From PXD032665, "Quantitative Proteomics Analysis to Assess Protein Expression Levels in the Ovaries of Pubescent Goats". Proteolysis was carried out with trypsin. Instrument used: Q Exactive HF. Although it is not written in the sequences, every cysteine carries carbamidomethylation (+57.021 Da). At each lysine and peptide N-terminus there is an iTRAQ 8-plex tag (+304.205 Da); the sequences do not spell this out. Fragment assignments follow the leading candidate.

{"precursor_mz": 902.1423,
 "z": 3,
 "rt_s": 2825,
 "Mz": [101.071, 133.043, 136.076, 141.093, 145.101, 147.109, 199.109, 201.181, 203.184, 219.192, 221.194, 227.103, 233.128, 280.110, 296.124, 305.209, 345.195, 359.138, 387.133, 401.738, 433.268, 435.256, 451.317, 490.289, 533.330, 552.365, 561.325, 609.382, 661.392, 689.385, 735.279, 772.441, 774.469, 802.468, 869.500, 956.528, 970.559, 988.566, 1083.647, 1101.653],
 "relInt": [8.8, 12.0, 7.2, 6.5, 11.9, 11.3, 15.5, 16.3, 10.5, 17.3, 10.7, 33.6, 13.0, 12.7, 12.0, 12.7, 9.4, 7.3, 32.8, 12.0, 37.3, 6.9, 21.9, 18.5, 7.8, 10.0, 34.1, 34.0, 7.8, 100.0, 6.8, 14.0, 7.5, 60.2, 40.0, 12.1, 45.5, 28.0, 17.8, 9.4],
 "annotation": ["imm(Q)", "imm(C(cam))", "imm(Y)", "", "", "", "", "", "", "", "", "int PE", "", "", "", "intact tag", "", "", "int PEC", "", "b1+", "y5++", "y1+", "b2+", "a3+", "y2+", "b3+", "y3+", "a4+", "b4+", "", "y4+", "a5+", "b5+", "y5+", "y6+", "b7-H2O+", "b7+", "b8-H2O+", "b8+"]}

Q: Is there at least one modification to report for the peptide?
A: No modification to report.

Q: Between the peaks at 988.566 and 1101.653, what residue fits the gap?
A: Between the peaks lies a gap of 113.087, matching leucine or isoleucine (L/I), for which the residue mass is 113.084.

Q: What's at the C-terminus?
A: K (lysine).

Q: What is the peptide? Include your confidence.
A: QGAQIVSLPECFNSPYGTK
Confidence in the match: confident, 99%
Runners-up: none found

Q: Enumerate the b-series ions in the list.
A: b1, b2, b3, b4, b5, b7 and b8.

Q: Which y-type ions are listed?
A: y1, y2, y3, y4, y5 and y6.

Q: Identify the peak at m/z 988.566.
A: The peak at m/z 988.566 is b7+: the first 7 residues (QGAQIVS), charge 1+.

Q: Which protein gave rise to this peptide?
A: Omega-amidase NIT2 (NIT2, A0A8C2N790), residues 57 to 75.